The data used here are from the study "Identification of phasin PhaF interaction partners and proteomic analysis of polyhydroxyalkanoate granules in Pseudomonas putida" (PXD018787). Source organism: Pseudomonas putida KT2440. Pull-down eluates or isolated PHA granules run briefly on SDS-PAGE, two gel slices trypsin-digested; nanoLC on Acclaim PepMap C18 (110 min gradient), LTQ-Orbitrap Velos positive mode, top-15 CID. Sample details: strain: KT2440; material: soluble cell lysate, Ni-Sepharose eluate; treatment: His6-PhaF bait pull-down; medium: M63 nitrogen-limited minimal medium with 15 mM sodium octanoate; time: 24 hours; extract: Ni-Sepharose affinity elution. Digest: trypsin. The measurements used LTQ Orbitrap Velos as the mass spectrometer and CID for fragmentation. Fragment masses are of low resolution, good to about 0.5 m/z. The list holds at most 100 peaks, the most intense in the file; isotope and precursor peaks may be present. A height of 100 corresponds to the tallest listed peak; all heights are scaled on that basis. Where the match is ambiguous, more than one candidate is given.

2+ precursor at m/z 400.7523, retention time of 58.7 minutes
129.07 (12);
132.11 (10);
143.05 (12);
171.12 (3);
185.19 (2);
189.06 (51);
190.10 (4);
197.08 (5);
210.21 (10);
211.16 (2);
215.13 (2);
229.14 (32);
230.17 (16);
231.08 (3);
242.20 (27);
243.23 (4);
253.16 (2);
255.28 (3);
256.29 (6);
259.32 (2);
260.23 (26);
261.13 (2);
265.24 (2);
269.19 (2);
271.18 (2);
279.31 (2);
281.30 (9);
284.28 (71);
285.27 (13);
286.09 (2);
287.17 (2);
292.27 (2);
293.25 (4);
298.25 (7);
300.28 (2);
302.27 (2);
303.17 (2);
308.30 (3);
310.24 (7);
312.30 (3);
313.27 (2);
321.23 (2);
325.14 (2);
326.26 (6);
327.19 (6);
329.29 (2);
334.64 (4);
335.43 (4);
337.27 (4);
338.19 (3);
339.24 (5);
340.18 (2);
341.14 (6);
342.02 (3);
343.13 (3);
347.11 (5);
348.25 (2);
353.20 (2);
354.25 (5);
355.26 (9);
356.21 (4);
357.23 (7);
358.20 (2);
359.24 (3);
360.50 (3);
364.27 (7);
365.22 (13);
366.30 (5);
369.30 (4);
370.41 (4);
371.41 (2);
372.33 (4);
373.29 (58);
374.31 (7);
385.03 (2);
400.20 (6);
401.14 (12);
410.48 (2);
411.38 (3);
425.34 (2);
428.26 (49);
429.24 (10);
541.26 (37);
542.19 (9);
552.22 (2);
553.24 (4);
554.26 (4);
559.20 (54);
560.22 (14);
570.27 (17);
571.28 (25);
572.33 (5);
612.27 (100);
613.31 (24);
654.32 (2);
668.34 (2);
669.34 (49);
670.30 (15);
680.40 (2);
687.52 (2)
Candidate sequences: {"MKPALLK": "95%"}
Modified residues: none; Formula: C37H69N9O8S; Precursor mass error: -11.1 ppm; Bonds covered: 3 of 6; Protein match: Holin regulator of murein hydrolases (cidA, Q88E42); Residues: 1-7; Species: Pseudomonas putida; Precursor neutral mass: 799.490 Da; Stretches of unproven order: K2-P3, L5-K7
Assignments: 373.29 y3, 669.34 y6, 428.26 b4, 541.26 y5 or b5, 242.20 b2-H2O or y2-H2O, 260.23 y2 or b2, 670.30 y6 13C, 129.07 y1-H2O, 429.24 b4 13C, 355.26 y3-H2O, 374.31 y3 13C, 357.23 b3, 339.24 b3-H2O, 358.20 b3 13C